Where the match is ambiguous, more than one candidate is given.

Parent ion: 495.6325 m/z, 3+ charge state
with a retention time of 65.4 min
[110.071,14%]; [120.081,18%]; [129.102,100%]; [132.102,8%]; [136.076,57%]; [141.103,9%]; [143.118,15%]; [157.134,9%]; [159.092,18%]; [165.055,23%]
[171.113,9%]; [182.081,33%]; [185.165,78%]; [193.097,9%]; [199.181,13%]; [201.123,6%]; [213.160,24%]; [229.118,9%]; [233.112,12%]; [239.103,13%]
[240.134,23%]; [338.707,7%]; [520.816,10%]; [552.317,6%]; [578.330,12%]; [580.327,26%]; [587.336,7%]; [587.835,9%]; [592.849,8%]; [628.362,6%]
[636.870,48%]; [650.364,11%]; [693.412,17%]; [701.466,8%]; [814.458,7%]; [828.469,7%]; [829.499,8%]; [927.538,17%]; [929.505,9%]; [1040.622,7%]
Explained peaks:
| m/z | ion |
|---|---|
| 233.112 | y(2) |
| 580.327 | y(10)++ |
| 636.870 | y(11)++ |
| 693.412 | y(12)++ |
| 213.160 | b(2) |
| 1040.622 | b(9) |
| 520.816 | b(9)++ |
| 628.362 | y(11)-NH3++ |
| 185.165 | a(2) |
| 159.092 | imm W |
Best hit: VLLGSWQKKVLDV (almost certain)
Modifications: none; Precursor error: -0.4 ppm; Explained intensity: 34%; Cleavages seen: 5 of 12; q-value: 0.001

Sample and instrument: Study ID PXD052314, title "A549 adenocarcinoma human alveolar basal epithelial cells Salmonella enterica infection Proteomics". Species listed for the study: Escherichia coli and Homo sapiens. Sample conditions: strain: A549; material: cells. Measurement was carried out with no protease digestion. The instrument in this experiment was Orbitrap Exploris 480; ions were fragmented by HCD.